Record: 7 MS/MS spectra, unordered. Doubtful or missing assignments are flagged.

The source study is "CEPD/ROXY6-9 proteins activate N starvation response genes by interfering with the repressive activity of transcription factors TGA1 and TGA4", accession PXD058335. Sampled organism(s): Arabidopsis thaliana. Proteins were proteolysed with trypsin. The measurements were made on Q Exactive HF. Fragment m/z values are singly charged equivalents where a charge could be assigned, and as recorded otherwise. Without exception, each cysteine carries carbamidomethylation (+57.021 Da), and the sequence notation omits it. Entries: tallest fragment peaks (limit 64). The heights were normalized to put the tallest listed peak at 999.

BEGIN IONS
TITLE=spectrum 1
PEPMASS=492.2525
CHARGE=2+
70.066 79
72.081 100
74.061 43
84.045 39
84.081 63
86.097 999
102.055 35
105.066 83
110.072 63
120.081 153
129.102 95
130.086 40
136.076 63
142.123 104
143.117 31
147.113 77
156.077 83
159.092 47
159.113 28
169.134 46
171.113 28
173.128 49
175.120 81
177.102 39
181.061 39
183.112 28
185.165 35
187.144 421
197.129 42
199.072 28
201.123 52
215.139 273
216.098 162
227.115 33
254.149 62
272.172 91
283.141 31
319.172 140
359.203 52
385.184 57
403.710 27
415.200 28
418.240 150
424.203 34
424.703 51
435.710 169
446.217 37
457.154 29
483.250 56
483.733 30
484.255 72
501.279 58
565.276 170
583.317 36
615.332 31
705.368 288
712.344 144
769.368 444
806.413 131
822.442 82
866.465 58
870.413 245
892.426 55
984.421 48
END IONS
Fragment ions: 175.120 [y1], 319.172 [y3], 418.240 [y4], 565.276 [y5], 283.141 [y5++], 712.344 [y6], 769.368 [y7], 385.184 [y7++], 870.413 [y8], 435.710 [y8++], 215.139 [b2], 501.279 [y5-CH4SO], 705.368 [y7-CH4SO], 806.413 [y8-CH4SO], 403.710 [y8-CH4SO++], 197.129 [b2-H2O], 254.149 [b3-H2O], 187.144 [a2], 483.250 [precursor-H2O++], 483.733 [precursor-NH3++], 72.081 [imm V], 74.061 [imm T], 86.097 [imm L/I], 120.081 [imm F]
Assignment: ITGFM(ox)VGSR
Probability correct: 99%
Other possibilities: none in contention
Matched intensity: 66%

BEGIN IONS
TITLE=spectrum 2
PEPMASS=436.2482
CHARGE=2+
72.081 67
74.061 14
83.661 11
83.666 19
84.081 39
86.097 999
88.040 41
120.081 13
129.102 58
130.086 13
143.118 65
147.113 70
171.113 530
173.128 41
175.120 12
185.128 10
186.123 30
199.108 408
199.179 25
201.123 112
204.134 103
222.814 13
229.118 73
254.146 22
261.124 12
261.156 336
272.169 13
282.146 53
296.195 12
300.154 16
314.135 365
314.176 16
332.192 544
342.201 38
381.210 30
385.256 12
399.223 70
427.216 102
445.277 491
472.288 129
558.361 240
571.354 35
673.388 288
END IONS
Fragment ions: 147.113 [y1], 204.134 [y2], 261.156 [y3], 332.192 [y4], 445.277 [y5], 558.361 [y6], 673.388 [y7], 199.108 [b2], 314.135 [b3], 427.216 [b4], 129.102 [y1-H2O], 130.086 [y1-NH3], 186.123 [y2-H2O], 171.113 [a2], 399.223 [a4], 185.128 [internal IA], 201.123 [internal ID-CO], 229.118 [internal ID], 342.201 [internal IDL], 84.081 [imm K-NH3], 86.097 [imm L/I], 88.040 [imm D]
Assignment: (fo)-GIDLIAGGK
Probability correct: 90%
Other possibilities: none in contention
Matched intensity: 89%

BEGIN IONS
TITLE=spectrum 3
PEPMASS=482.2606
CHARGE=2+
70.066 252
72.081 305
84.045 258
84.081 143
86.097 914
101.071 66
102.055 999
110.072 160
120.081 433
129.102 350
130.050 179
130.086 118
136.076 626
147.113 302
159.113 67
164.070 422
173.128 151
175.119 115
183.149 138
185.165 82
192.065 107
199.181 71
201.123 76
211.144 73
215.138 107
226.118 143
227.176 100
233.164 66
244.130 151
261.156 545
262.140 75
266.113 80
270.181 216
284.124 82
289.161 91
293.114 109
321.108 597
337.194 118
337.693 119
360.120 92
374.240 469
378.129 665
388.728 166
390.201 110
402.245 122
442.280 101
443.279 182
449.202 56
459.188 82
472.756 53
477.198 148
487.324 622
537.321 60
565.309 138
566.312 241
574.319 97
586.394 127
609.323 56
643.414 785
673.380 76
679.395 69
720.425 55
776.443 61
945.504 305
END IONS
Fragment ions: 147.113 [y1], 261.156 [y2], 374.240 [y3], 487.324 [y4], 586.394 [y5], 643.414 [y6], 192.065 [b1], 321.108 [b2], 378.129 [b3], 477.198 [b4], 129.102 [y1-H2O], 130.086 [y1-NH3], 244.130 [y2-NH3], 360.120 [b3-H2O], 459.188 [b4-H2O], 164.070 [a1], 293.114 [a2], 449.202 [a4], 199.181 [internal IL-CO], 227.176 [internal IL], 270.181 [internal GVI], 72.081 [imm V], 84.045 [imm E-H2O], 84.081 [imm K-NH3], 86.097 [imm L/I], 102.055 [imm E], 136.076 [imm Y]
Assignment: (fo)-YEGVILNK
Probability correct: 85%
Other possibilities: none in contention
Matched intensity: 67%

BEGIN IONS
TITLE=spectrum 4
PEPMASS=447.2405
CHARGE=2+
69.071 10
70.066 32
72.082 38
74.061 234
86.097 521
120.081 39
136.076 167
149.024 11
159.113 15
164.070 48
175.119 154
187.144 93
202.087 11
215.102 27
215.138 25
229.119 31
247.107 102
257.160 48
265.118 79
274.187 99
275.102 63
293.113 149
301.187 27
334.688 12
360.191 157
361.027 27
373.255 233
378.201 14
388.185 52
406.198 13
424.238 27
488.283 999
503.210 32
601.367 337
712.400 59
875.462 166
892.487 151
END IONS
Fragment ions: 175.119 [y1], 274.187 [y2], 373.255 [y3], 488.283 [y4], 601.367 [y5], 301.187 [y5++], 293.113 [b2], 406.198 [b3], 257.160 [y2-NH3], 712.400 [y6-H2O], 275.102 [b2-H2O], 388.185 [b3-H2O], 503.210 [b4-H2O], 265.118 [a2], 378.201 [a3], 215.102 [internal DV], 229.119 [internal ID], 72.082 [imm V], 86.097 [imm L/I], 136.076 [imm Y]
Assignment: YT(fo)IDVVR
Probability correct: 80%
Other possibilities: (fo)-YTIDVVR 10%

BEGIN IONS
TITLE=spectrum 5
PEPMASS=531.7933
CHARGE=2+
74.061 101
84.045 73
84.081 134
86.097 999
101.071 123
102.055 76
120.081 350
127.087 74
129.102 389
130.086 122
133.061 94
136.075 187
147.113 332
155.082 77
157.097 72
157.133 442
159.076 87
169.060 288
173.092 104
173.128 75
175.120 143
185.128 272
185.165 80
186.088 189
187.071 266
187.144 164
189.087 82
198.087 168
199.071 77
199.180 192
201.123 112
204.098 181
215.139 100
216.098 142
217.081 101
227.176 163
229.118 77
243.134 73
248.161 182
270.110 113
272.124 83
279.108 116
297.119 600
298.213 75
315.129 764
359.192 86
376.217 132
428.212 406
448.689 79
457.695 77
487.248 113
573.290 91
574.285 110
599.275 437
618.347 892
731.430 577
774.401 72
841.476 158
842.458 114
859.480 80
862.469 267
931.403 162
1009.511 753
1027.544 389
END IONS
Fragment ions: 147.113 [y1], 862.469 [y8], 201.123 [b2], 359.192 [b4], 487.248 [b5], 574.285 [b6], 129.102 [y1-H2O], 130.086 [y1-NH3], 173.128 [a2], 84.045 [imm Q-NH3], 84.081 [imm K-NH3], 86.097 [imm L/I], 101.071 [imm Q]
Assignment: SLSAQSKE(me)AK
Probability correct: 25%
Other possibilities: none in contention

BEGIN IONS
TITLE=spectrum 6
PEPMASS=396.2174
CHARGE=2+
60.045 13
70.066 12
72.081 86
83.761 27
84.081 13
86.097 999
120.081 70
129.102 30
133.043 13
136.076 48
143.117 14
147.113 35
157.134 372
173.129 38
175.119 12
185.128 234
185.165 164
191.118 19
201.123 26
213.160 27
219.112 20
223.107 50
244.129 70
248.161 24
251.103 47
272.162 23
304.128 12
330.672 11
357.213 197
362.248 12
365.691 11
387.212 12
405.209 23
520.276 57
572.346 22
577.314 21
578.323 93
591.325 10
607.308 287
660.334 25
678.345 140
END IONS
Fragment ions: 147.113 [y1], 244.129 [y2], 357.213 [y3], 520.276 [y4], 607.308 [y5], 678.345 [y6], 185.128 [b2], 272.162 [b3], 129.102 [y1-H2O], 660.334 [y6-H2O], 330.672 [y6-H2O++], 157.134 [a2], 387.212 [precursor-H2O++], 223.107 [internal SY-CO], 251.103 [internal SY], 60.045 [imm S], 84.081 [imm K-NH3], 86.097 [imm L/I], 136.076 [imm Y]
Assignment: LASYLD(-h2o)K
Probability correct: 90%
Other possibilities: none in contention
Matched intensity: 78%

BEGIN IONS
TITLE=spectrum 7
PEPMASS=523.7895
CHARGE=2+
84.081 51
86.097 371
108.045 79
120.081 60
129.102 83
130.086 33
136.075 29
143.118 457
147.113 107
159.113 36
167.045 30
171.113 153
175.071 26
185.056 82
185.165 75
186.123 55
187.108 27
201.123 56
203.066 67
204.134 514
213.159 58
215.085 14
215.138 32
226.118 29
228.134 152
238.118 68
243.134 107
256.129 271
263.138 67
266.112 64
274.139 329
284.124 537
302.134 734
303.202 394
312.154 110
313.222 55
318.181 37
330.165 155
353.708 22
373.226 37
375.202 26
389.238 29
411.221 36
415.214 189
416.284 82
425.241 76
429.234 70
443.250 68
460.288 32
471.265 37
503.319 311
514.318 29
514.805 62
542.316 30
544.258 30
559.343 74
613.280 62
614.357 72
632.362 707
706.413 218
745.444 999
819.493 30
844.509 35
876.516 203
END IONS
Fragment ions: 147.113 [y1], 204.134 [y2], 303.202 [y3], 416.284 [y4], 503.319 [y5], 632.362 [y6], 745.444 [y7], 373.226 [y7++], 844.509 [y8], 203.066 [b2], 302.134 [b3], 415.214 [b4], 544.258 [b5], 129.102 [y1-H2O], 130.086 [y1-NH3], 186.123 [y2-H2O], 187.108 [y2-NH3], 185.056 [b2-H2O], 284.124 [b3-H2O], 613.280 [b6-H2O], 175.071 [a2], 274.139 [a3], 185.165 [internal VL-CO], 201.123 [internal SI], 213.159 [internal VL], 215.138 [internal LE-CO], 243.134 [internal LE], 312.154 [internal LES-H2O], 330.165 [internal LES], 429.234 [internal SVLE], 443.250 [internal LESI], 84.081 [imm K-NH3], 86.097 [imm L/I]
Assignment: (fo)-SSVLESIVGK
Probability correct: 75%
Other possibilities: S(fo)SVLESIVGK 5%; SS(fo)VLESIVGK 5%